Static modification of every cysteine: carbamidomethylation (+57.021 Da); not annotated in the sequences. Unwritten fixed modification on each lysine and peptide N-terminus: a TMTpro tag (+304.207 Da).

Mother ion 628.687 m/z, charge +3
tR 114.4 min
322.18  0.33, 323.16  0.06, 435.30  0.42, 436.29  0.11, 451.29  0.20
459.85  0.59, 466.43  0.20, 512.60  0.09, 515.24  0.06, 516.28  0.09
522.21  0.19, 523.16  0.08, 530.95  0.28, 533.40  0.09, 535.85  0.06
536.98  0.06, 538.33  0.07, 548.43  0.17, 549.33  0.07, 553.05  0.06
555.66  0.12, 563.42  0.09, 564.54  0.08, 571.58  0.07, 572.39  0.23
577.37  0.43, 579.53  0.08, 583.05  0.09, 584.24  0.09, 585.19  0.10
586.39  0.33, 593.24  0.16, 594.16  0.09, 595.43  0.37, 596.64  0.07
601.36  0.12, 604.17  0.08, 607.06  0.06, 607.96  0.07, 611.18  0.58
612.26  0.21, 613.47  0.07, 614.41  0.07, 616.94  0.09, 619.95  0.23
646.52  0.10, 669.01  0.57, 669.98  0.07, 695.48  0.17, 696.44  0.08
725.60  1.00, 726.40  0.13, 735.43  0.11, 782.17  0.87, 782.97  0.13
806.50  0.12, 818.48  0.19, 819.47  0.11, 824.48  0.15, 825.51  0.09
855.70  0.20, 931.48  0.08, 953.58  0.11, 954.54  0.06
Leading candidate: EVLGDLEEFLIFR (high)
Molecular formula: C82[13C]7H139N17[15N]2O25 | Explained intensity: 56% | Backbone bonds with an ion: 10 of 12 | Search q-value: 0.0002 | Stretches of unproven order: E1-V2, G4-D5
Matched peaks:
- 322.18: y2
- 435.30: y3
- 548.43: y4
- 695.48: y5
- 824.48: y6
- 953.58: y7
- 619.95: y10²⁺
- 533.40: b2
- 646.52: b3
- 818.48: b5
- 931.48: b6
- 466.43: b6²⁺
- 530.95: b7²⁺
- 595.43: b8²⁺
- 669.01: b9²⁺
- 725.60: b10²⁺
- 782.17: b11²⁺
- 855.70: b12²⁺
- 806.50: y6-H2O
- 515.24: b2-H2O
- 586.39: b8-H2O²⁺
- 436.29: y3 iso1
- 549.33: y4 iso1
- 696.44: y5 iso1
- 819.47: b5 iso1
- 825.51: y6 iso1
- 954.54: y7 iso1

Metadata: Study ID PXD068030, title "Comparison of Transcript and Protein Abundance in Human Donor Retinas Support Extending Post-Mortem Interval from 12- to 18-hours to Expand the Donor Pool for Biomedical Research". The material is from Homo sapiens. The sample: material: retina (macular punch inferior to fovea); mixed in multiplex: post-mortem interval 12 h and 18 h, 7 donors; fraction: high pH fraction 29% acetonitrile. Digestion enzyme: trypsin. Mass spectrometer: Orbitrap Eclipse. Fragmentation method: CID. Expect fragment mass errors of up to 0.5 m/z.